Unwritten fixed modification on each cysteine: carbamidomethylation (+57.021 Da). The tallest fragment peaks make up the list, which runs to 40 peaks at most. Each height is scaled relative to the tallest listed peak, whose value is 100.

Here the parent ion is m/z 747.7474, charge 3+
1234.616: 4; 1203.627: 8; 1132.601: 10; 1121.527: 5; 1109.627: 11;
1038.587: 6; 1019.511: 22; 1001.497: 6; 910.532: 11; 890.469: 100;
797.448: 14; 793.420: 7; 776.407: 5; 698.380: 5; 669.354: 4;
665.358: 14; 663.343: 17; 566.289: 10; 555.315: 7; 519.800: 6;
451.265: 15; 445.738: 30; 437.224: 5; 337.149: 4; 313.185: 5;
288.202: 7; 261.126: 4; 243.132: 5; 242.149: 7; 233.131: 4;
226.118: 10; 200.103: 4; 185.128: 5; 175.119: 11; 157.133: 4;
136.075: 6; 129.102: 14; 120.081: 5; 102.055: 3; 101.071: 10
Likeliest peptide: LKAQQEVLQALEPQVDYLR
Reliability: almost certain
Alternatives: none close
Theoretical neutral mass: 2240.2165 Da
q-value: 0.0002
Source protein: Microtubule-actin cross-linking factor 1, isoforms 1/2/3/4 (Macf1, Q9QXZ0)
What each peak is:
1234.616: 4 "?"; 1203.627: 8 "y(10)"; 1132.601: 10 "y(9)"; 1121.527: 5 "?"; 1109.627: 11 "b(10)";
1038.587: 6 "b(9)"; 1019.511: 22 "y(8)"; 1001.497: 6 "y(8)-H2O"; 910.532: 11 "b(8)"; 890.469: 100 "y(7)";
797.448: 14 "b(7)"; 793.420: 7 "y(6)"; 776.407: 5 "?"; 698.380: 5 "b(6)"; 669.354: 4 "?";
665.358: 14 "y(5)"; 663.343: 17 "?"; 566.289: 10 "y(4)"; 555.315: 7 "b(10)^2+"; 519.800: 6 "b(9)^2+";
451.265: 15 "y(3)"; 445.738: 30 "y(7)^2+"; 437.224: 5 "y(7)-NH3^2+"; 337.149: 4 "?"; 313.185: 5 "int(LQA)";
288.202: 7 "y(2)"; 261.126: 4 "?"; 243.132: 5 "int(LE)"; 242.149: 7 "int(LQ)"; 233.131: 4 "?";
226.118: 10 "int(PQ)"; 200.103: 4 "int(AQ)"; 185.128: 5 "int(AL)"; 175.119: 11 "y(1)"; 157.133: 4 "int(AL-CO)";
136.075: 6 "imm. Y"; 129.102: 14 "?"; 120.081: 5 "?"; 102.055: 3 "imm. E"; 101.071: 10 "imm. Q"

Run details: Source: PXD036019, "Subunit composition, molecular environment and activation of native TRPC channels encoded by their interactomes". Species in the dataset: Mus musculus and Rattus norvegicus. Experimental condition: material: brain plasma membrane-enriched fraction; genotype: TRPC1 knockout; treatment: affinity purification with anti-TRPC1 antibodies (1A+1B); extract: solubilised in ComplexioLyte CL-91. The digesting enzyme was trypsin.